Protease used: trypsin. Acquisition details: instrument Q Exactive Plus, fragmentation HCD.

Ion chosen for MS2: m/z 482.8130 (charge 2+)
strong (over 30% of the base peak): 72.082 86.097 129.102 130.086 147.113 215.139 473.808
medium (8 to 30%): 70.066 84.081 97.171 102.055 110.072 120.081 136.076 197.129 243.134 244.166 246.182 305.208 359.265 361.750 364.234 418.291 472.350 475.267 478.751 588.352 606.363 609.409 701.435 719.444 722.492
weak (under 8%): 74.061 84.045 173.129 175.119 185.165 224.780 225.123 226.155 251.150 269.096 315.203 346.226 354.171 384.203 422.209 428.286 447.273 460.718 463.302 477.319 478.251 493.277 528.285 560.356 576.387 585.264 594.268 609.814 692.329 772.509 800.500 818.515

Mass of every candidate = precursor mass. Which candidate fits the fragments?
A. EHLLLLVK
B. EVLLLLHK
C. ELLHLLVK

C, which is ELLHLLVK. b and y ions matched to peaks: 9 for A, 3 for B and 14 for C.

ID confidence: confident
Explained peaks:
72.082	imm(V)
84.045	imm(E-H2O)
84.081	imm(K-NH3)
86.097	imm(L/I)
102.055	a1+
110.072	imm(H)
129.102	y1-H2O+
130.086	y1-NH3+
147.113	y1+
215.139	a2+
225.123	b2-H2O+
243.134	b2+
246.182	y2+
251.150	int(LH)
305.208	y5++
359.265	y3+
361.750	y6++
364.234	int(LLH)
418.291	y7++
463.302	int(HLLV)
472.350	y4+
473.808	prec-H2O++
475.267	b4-H2O+
477.319	int(LLHL)
493.277	b4+
588.352	b5-H2O+
606.363	b5+
609.409	y5+
701.435	b6-H2O+
719.444	b6+
722.492	y6+
800.500	b7-H2O+
818.515	b7+